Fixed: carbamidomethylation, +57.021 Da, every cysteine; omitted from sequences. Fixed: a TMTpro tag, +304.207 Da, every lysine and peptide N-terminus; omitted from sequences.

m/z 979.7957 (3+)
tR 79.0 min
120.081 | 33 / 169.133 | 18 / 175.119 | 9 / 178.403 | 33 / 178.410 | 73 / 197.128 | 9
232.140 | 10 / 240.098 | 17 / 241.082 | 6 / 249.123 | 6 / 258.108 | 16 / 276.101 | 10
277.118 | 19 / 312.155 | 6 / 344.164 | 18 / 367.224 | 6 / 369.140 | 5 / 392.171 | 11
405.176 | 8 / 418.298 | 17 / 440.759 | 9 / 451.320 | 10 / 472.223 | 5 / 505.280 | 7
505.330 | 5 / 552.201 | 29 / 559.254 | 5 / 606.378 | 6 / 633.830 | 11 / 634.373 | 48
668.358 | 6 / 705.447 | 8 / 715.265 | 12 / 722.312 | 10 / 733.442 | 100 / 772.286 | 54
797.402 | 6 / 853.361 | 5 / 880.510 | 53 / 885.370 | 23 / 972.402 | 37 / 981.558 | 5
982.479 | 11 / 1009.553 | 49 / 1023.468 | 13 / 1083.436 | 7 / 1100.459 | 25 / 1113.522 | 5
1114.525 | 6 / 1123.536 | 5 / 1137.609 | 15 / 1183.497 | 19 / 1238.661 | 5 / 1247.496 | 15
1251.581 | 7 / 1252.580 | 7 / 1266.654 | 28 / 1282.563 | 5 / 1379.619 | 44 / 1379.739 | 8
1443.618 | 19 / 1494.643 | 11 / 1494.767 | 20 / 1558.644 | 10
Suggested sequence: LSEVFEQEIDPVM[Oxidation]QSLGYCCGR
Conf.: 0.99
Could also be: none in contention
Mods: oxidation on M13
Elemental formula: C119[13C]7H198N30[15N]2O42S3
Intensity explained: 79%
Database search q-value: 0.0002
Protein: Histone acetyltransferase p300 (EP300, Q09472)
Taxon: Homo sapiens
Residues whose order the peaks leave open: P11-V12
Explained peaks:
175.12 → y1
232.14 → y2
392.17 → y3
552.20 → y4
715.27 → y5
772.29 → y6
885.37 → y7
972.40 → y8
1100.46 → y9
1247.50 → y10
1443.62 → y12
722.31 → y12++
1558.64 → y13
418.30 → b1
505.33 → b2
634.37 → b3
733.44 → b4
880.51 → b5
1009.55 → b6
1137.61 → b7
1266.65 → b8
1379.74 → b9
1494.77 → b10
1083.44 → y9-NH3
1183.50 → y10-CH4SO
1282.56 → y11-CH4SO
1379.62 → y12-CH4SO
1494.64 → y13-CH4SO
606.38 → a3
705.45 → a4
981.56 → a6
1238.66 → a8
169.13 → internal PV-CO
197.13 → internal PV
240.10 → internal EQ-H2O
249.12 → internal FE-CO
258.11 → internal EQ
276.10 → internal M[Oxidation]Q
277.12 → internal FE
312.16 → internal DPV
344.16 → internal PVM[Oxidation]
405.18 → internal FEQ
472.22 → internal PVM[Oxidation]Q
559.25 → internal PVM[Oxidation]QS
120.08 → immonium F

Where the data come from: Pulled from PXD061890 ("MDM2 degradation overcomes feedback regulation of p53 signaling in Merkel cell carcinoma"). Biological source: Homo sapiens. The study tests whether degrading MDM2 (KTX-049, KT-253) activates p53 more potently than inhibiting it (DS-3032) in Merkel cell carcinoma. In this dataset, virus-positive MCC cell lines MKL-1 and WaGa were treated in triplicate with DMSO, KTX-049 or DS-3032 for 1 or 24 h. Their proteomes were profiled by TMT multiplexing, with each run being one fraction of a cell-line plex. The peptides result from digestion with trypsin. Mass spectrometer: Orbitrap Fusion Lumos. Fragmentation method: HCD.